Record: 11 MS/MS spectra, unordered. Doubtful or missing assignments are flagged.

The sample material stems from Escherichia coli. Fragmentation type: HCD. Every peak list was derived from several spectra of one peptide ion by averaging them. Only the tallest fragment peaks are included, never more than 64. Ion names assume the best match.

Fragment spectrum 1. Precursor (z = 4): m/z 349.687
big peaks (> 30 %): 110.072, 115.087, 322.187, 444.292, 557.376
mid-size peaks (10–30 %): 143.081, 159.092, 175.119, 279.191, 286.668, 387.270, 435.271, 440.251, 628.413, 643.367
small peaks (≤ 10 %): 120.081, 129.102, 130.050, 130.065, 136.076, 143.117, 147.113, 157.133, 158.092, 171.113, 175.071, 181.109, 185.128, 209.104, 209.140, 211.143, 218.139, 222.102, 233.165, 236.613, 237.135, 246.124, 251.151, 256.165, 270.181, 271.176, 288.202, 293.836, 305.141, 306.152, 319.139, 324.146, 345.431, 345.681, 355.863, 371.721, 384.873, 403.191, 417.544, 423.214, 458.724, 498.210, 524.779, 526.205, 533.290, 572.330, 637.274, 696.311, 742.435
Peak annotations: 175.119 (y(1) +R), 322.187 (y(2) +F), 435.271 (y(3) +I), 218.139 (y(3)^2+), 572.330 (y(4) +H), 286.668 (y(4)^2+), 643.367 (y(5) +A), 742.435 (y(6) +V), 371.721 (y(6)^2+), 440.251 (y(7)^2+ +H), 293.836 (y(7)^3+), 533.290 (y(8)^2+ +W), 355.863 (y(8)^3+), 384.873 (y(9)^3+ +S), 423.214 (y(10)^3+ +D), 158.092 (y(1)-17), 524.779 (y(8)-17^2+), 637.274 (b(5)-17), 319.139 (b(5)-17^2+), 345.431 (p-17^4+), 526.205 (DSWH internal), 110.072 (Imm-H), 120.081 (Imm-F), 159.092 (Imm-W), 345.681 (p-17^4+ 13C)
Peptide: KDSWHVAHIFR, secure
Bonds covered: 10 of 10

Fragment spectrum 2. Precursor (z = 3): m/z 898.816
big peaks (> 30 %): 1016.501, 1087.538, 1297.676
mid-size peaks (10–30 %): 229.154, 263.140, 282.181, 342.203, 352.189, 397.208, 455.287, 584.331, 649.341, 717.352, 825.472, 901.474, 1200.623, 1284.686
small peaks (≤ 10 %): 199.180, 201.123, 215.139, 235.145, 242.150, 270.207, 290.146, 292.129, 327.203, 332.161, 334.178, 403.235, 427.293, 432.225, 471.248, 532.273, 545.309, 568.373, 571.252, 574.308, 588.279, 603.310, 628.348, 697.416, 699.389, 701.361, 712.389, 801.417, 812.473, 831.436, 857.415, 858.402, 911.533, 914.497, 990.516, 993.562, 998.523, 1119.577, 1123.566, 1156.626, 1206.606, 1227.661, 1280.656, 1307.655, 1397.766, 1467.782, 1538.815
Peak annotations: 290.146 (y(2) +DR), 403.235 (y(3) +L), 532.273 (y(4) +E), 603.310 (y(5) +A), 717.352 (y(6) +N), 901.474 (y(8) +AL), 1016.501 (y(9) +D), 1087.538 (y(10) +A), 1200.623 (y(11) +I), 1297.676 (y(12) +P), 649.341 (y(12)^2+), 1467.782 (y(14) +GL), 1538.815 (y(15) +A), 342.203 (b(3) +IDI), 455.287 (b(4) +L), 568.373 (b(5) +L), 697.416 (b(6) +E), 825.472 (b(7) +Q), 993.562 (b(9) +PA), 1156.626 (b(10) +Y), 1227.661 (b(11) +A), 1284.686 (b(12) +G), 1397.766 (b(13) +L), 1280.656 (y(12)-17), 990.516 (y(19)-18^2+), 201.123 (a(2)), 427.293 (a(4)), 242.150 (AGL internal), 282.181 (PIA internal), 292.129 (YAG internal), 332.161 (PAY internal), 397.208 (PIAD internal)
Peptide: IDILLEQPAYAGLPIADALNAELDR, secure
Bonds covered: 19 of 24

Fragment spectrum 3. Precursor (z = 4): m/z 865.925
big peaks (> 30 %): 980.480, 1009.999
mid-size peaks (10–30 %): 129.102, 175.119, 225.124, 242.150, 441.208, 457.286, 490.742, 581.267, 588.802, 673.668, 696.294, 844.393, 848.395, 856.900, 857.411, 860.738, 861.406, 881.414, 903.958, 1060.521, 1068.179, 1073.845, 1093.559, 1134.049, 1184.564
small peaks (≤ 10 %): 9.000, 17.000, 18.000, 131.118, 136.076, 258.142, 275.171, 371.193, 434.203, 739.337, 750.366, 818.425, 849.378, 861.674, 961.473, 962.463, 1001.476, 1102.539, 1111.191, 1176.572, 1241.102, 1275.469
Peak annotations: 275.171 (y(2) +QK), 903.958 (y(14)^2+), 961.473 (y(15)^2+ +D), 1009.999 (y(16)^2+ +P), 673.668 (y(16)^3+), 1060.521 (y(17)^2+ +T), 1134.049 (y(18)^2+ +M(+15.99)), 1184.564 (y(19)^2+ +T), 1241.102 (y(20)^2+ +L), 1073.845 (y(27)^3+), 242.150 (b(2) +IQ), 371.193 (b(3) +E), 881.414 (b(8)), 441.208 (b(8)^2+), 980.480 (b(9) +V), 490.742 (b(9)^2+), 1093.559 (b(10) +L), 129.102 (y(1)-18), 258.142 (y(2)-17), 1001.476 (y(16)-17^2+), 225.124 (b(2)-17), 962.463 (b(9)-18), 588.802 (b(11)-18^2+), 861.674 (p-17^4+), 136.076 (Imm-Y)
Peptide: IQEASHSQVLTM(+15.99)TPDYQSHFRTIEELQQK, probable
Bonds covered: 11 of 28

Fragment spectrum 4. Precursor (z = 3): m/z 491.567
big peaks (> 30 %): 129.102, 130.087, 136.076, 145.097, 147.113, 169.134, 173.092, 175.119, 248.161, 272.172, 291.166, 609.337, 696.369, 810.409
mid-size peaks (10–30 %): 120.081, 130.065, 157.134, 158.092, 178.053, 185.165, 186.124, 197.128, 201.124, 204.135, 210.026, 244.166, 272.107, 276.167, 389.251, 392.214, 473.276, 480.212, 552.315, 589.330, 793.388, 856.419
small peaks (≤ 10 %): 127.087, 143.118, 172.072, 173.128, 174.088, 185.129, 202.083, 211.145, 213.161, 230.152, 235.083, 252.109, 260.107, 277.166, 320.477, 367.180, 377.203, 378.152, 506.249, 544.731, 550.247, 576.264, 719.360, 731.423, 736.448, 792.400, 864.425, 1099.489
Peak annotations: 147.113 (y(1) +K), 248.161 (y(2) +T), 377.203 (y(3) +E), 506.249 (y(4) +E), 719.360 (y(6) +NV), 856.419 (y(7) +H), 211.145 (b(2) +IP), 129.102 (y(1)-18), 130.087 (y(1)-17), 230.152 (y(2)-18), 1099.489 (y(9)-64)
Peptide: IPVC(+57.02)M(+15.99)HNVEETK, probable
Bonds covered: 7 of 11

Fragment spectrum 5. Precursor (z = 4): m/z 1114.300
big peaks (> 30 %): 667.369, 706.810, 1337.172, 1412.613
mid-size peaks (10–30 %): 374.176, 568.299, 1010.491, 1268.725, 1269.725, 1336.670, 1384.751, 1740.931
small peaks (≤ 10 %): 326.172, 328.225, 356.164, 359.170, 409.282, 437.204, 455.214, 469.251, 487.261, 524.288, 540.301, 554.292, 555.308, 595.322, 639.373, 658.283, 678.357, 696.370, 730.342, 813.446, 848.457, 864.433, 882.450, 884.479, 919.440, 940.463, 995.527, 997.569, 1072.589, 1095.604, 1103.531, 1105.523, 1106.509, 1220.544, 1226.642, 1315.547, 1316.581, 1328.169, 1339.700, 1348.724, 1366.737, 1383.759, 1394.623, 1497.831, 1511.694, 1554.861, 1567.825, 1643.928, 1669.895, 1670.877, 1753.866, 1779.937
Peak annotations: 1315.547 (y(11)), 658.283 (y(11)^2+), 1412.613 (y(12) +P), 706.810 (y(12)^2+), 1511.694 (y(13) +V), 328.225 (b(3) +ILT), 1366.737 (b(13)), 1394.623 (y(12)-18), 1103.531 (y(19)-18^2+), 409.282 (b(4)-18), 1348.724 (b(13)-18), 359.170 (ATW internal), 524.288 (PGQQL internal), 595.322 (PGQQLA internal)
Peptide: ILTVPIAQDQVGMYYQQPGQQLATWIVPPGQYFMMGDNR, uncertain

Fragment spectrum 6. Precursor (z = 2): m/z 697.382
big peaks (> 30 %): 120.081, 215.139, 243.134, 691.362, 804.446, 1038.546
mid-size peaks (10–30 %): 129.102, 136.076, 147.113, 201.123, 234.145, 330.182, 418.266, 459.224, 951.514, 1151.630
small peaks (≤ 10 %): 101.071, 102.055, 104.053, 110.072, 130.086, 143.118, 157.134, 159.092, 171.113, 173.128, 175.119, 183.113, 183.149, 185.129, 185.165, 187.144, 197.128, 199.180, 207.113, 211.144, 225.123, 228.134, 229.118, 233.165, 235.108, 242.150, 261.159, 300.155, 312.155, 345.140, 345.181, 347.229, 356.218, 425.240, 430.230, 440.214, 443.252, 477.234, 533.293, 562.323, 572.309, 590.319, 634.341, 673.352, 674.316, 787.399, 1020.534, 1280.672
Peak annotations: 147.113 (y(1) +K), 234.145 (y(2) +S), 347.229 (y(3) +L), 418.266 (y(4) +A), 533.293 (y(5) +D), 634.341 (y(6) +T), 691.362 (y(7) +G), 804.446 (y(8) +I), 951.514 (y(9) +F), 1038.546 (y(10) +S), 1151.630 (y(11) +L), 1280.672 (y(12) +E), 243.134 (b(2) +IE), 356.218 (b(3) +L), 443.252 (b(4) +S), 590.319 (b(5) +F), 129.102 (y(1)-18), 130.086 (y(1)-17), 673.352 (y(7)-18), 1020.534 (y(10)-18), 225.123 (b(2)-18), 425.240 (b(4)-18), 572.309 (b(5)-18), 215.139 (a(2)), 562.323 (a(5)), 143.118 (IG-28 internal), 157.134 (AL-28 internal), 171.113 (IG internal), 173.128 (LS-28 internal), 183.113 (LS-18 internal), 185.129 (AL internal), 201.123 (LS internal), 207.113 (SF-28 internal), 233.165 (FI-28 internal), 235.108 (SF internal), 261.159 (FI internal), 300.155 (DAL internal), 345.140 (GTDA internal), 477.234 (ELSF internal), 102.055 (Imm-E), 120.081 (Imm-F)
Peptide: IELSFIGTDALSK, secure
Bonds covered: 12 of 12

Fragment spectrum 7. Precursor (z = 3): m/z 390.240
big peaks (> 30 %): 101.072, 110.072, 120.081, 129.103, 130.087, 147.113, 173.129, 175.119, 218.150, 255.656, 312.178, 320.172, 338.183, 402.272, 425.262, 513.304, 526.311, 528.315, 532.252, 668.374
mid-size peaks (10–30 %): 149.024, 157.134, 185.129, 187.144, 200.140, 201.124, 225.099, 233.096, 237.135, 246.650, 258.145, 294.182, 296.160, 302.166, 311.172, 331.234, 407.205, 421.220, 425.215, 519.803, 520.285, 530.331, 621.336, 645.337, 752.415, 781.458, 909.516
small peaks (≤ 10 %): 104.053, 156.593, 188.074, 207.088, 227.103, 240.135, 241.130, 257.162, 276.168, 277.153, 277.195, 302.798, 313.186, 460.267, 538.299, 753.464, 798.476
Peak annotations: 147.113 (y(1) +K), 798.476 (y(7)), 528.315 (y(9)^2+ +TR), 781.458 (b(7)), 129.103 (y(1)-18), 130.087 (y(1)-17), 257.162 (y(2)-18), 258.145 (y(2)-17), 519.803 (y(9)-17^2+), 187.144 (a(2)), 753.464 (a(7)), 101.072 (Imm-Q)
Peptide: ITRPLAELQK, probable
Bonds covered: 4 of 9

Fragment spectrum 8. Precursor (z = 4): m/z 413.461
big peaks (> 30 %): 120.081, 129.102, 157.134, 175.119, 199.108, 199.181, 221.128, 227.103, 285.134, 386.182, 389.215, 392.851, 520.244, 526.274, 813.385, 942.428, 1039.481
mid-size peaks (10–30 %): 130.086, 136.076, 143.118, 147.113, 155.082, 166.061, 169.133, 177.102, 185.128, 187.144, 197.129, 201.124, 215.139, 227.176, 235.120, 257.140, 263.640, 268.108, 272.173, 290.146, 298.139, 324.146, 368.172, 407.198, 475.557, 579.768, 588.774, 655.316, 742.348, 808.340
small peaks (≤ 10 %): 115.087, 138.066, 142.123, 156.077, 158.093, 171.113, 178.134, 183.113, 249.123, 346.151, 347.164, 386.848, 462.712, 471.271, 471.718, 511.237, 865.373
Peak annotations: 175.119 (y(1) +R), 290.146 (y(2) +D), 389.215 (y(3) +V), 526.274 (y(4) +H), 263.640 (y(4)^2+), 655.316 (y(5) +E), 742.348 (y(6) +S), 813.385 (y(7) +A), 407.198 (y(7)^2+), 942.428 (y(8) +E), 471.718 (y(8)^2+), 1039.481 (y(9) +P), 520.244 (y(9)^2+), 347.164 (y(9)^3+), 588.774 (y(10)^2+ +H), 392.851 (y(10)^3+), 475.557 (y(12)^3+ +TF), 227.176 (b(2) +II), 158.093 (y(1)-17), 462.712 (y(8)-18^2+), 511.237 (y(9)-18^2+), 579.768 (y(10)-18^2+), 199.181 (a(2)), 187.144 (IT-28 internal), 197.129 (IT-18 internal), 199.108 (PE-28 internal), 215.139 (IT internal), 221.128 (TF-28 internal), 227.103 (PE internal), 235.120 (HP internal), 249.123 (TF internal), 257.140 (FH-28 internal), 285.134 (FH internal), 298.139 (PEA internal), 368.172 (TFH-18 internal), 386.182 (TFH internal), 120.081 (Imm-F)
Peptide: IITFHPEASEHVDR, secure
Bonds covered: 11 of 13

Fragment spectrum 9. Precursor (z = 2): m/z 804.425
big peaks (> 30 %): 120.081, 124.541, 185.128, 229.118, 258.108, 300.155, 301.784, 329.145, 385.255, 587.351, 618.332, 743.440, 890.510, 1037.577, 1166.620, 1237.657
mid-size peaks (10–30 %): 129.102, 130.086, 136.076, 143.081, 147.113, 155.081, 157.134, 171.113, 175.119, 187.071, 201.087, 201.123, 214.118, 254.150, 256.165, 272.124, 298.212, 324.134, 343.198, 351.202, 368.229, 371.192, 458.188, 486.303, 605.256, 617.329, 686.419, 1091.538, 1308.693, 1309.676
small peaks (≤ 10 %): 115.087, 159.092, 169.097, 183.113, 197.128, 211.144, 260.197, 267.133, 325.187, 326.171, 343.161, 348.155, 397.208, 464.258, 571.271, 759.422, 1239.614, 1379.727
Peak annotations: 175.119 (y(1) +R), 385.255 (y(3) +PI), 486.303 (y(4) +T), 587.351 (y(5) +T), 686.419 (y(6) +V), 743.440 (y(7) +G), 890.510 (y(8) +F), 1037.577 (y(9) +F), 1166.620 (y(10) +E), 1237.657 (y(11) +A), 1308.693 (y(12) +A), 1379.727 (y(13) +A), 229.118 (b(2) +ID), 300.155 (b(3) +A), 371.192 (b(4) +A), 571.271 (b(6) +AE), 368.229 (y(3)-17), 201.123 (a(2)), 343.198 (a(4)), 115.087 (AA-28 internal), 143.081 (AA internal), 187.071 (DA internal), 201.087 (AE internal), 211.144 (PI internal), 214.118 (AAA internal), 258.108 (DAA internal), 272.124 (AAE internal), 329.145 (DAAA internal), 343.161 (AAAE internal), 348.155 (AEF internal), 120.081 (Imm-F), 1309.676 (y(12) 13C)
Peptide: IDAAAEFFGVTTPIR, secure
Bonds covered: 12 of 14

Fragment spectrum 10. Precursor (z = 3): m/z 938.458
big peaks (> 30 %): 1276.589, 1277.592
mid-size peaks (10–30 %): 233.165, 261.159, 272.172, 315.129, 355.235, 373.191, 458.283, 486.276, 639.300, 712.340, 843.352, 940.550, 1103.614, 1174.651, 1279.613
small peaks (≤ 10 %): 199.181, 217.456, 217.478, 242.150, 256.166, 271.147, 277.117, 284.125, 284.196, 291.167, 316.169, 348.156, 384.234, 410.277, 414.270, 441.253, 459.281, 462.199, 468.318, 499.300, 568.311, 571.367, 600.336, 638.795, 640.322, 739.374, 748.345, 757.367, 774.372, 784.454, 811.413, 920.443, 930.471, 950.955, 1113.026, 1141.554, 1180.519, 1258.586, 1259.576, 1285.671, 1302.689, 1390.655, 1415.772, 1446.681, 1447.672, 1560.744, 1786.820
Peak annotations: 291.167 (y(3) +SGK), 739.374 (y(7)), 1786.820 (y(15)), 1113.026 (y(19)^2+), 1141.554 (y(20)^2+ +G), 261.159 (b(2) +IF), 1390.655 (y(12)-18), 233.165 (a(2)), 284.125 (GPE internal), 348.156 (FEA internal)
Peptide: IFEAAGPEVLSYQQQFEHFMAVSGK, probable
Bonds covered: 6 of 24

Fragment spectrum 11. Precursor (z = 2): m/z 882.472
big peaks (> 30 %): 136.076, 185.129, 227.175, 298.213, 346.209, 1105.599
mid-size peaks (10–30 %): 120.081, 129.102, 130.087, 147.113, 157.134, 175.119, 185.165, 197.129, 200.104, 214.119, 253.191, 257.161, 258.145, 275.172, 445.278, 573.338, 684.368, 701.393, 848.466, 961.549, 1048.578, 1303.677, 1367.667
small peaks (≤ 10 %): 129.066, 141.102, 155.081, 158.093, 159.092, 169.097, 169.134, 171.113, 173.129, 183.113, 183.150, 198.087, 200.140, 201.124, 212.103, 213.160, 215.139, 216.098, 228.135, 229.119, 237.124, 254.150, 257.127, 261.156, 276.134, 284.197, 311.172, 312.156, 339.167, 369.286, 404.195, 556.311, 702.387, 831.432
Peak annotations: 147.113 (y(1) +K), 275.172 (y(2) +Q), 346.209 (y(3) +A), 445.278 (y(4) +V), 573.338 (y(5) +Q), 701.393 (y(6) +Q), 848.466 (y(7) +F), 961.549 (y(8) +L), 1048.578 (y(9) +S), 1105.599 (y(10) +G), 1367.667 (y(12) +N(+0.98)M(+15.99)), 185.129 (b(2) +IA), 298.213 (b(3) +I), 129.102 (y(1)-18), 130.087 (y(1)-17), 257.161 (y(2)-18), 258.145 (y(2)-17), 556.311 (y(5)-17), 684.368 (y(6)-17), 831.432 (y(7)-17), 1303.677 (y(12)-64), 157.134 (a(2)), 171.113 (VA internal), 173.129 (SL-28 internal), 183.113 (SL-18 internal), 185.165 (IV-28 internal), 200.104 (AQ internal), 200.140 (QV-28 internal), 201.124 (SL internal), 213.160 (IV internal), 228.135 (QV internal), 257.127 (QQ internal), 261.156 (LF internal), 276.134 (FQ internal), 284.197 (AIV internal), 404.195 (FQQ internal), 120.081 (Imm-F), 702.387 (y(6) 13C)
Peptide: IAIVN(+0.98)M(+15.99)GSLFQQVAQK, secure
Bonds covered: 13 of 15